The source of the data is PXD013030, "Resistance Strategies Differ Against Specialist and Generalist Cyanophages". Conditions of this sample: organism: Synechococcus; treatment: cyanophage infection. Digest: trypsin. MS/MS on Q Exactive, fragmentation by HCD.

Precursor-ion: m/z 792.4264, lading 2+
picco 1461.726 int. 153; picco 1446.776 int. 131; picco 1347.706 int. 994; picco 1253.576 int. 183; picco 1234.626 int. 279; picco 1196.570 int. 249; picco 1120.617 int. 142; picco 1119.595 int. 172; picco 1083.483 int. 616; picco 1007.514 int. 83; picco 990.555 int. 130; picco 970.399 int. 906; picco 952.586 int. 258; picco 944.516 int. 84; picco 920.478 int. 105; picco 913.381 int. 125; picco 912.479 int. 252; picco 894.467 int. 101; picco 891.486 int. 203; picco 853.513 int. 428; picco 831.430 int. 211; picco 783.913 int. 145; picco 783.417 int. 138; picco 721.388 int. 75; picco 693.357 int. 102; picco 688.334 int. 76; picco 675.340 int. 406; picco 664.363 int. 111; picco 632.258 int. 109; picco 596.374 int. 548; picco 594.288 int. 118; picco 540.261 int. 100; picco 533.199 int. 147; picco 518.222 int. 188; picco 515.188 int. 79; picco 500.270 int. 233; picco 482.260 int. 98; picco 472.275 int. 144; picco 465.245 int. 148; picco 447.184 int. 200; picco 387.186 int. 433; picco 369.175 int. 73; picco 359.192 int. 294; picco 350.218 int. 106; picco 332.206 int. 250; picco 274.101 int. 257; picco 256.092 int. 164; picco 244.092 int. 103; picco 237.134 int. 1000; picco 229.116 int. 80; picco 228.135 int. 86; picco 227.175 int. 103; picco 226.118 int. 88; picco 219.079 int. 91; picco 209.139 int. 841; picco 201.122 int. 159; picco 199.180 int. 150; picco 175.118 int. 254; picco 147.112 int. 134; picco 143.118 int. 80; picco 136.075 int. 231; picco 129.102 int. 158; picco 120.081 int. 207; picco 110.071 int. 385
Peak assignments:
175.118 y1 +R
664.363 y6
891.486 y8 +NL
990.555 y9 +V
1119.595 y10 +E
1234.626 y11 +D
1347.706 y12 +L
1446.776 y13 +V
237.134 b2 +HV
350.218 b3 +L
465.245 b4 +D
594.288 b5 +E
693.357 b6 +V
920.478 b8 +NL
1007.514 b9 +S
332.206 b3-H2O
675.340 b6-H2O
209.139 a2
783.417 parent-H2O(2+)
783.913 parent-NH3(2+)
201.122 internal-LS
228.135 internal-NL
229.116 internal-LD
110.071 H immonium
Proposed peptide: HVLDEVNLSTLSTR
Probability correct: 0.90
PTMs: none | Monoisotopic mass: 1582.8315 Da | Precursor mass error: +4.3 ppm | Intensity explained: 44% | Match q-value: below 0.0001 | Measured neutral mass: 1582.838 Da | Residues the ladder does not order: N7-L8, T10-T13